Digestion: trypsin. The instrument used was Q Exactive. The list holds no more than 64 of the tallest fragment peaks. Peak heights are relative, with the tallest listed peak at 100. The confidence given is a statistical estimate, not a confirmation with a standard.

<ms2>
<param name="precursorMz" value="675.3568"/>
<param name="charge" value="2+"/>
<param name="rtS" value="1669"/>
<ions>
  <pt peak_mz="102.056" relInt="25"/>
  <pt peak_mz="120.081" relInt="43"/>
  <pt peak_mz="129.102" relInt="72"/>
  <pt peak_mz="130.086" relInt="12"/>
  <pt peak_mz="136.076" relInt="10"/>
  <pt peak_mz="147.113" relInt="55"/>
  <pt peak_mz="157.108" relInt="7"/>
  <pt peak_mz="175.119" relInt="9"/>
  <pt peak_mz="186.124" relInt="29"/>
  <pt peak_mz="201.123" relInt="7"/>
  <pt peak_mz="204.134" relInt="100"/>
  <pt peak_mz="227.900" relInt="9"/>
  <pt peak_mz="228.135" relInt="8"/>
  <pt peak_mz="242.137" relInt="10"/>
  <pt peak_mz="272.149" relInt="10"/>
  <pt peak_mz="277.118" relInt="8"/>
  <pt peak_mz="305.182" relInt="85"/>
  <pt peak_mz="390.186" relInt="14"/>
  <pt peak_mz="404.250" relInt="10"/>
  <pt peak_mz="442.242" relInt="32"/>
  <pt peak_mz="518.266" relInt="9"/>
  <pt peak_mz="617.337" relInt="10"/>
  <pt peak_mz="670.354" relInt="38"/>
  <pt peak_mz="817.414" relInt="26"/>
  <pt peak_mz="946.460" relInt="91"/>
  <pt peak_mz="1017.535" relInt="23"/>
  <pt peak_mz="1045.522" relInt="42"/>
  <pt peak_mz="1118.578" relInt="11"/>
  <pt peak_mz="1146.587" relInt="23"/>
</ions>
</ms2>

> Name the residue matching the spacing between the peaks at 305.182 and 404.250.
That is a gap of 99.068, so it matches valine (V) (residue mass 99.068).

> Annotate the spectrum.
y1 = 147.113; y2 = 204.134; y3 = 305.182; y4 = 404.250; b4 = 442.242; b6 = 670.354; b7 = 817.414; b8 = 946.460; b9 = 1045.522; b10 = 1146.587; y1-18 = 129.102; y1-17 = 130.086; y2-18 = 186.124; a9 = 1017.535; a10 = 1118.578; internal VT = 201.123; internal FE = 277.118; Imm-E = 102.056; Imm-F = 120.081

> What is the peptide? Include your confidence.
RVADEVFEVTGK (almost certain, 99%)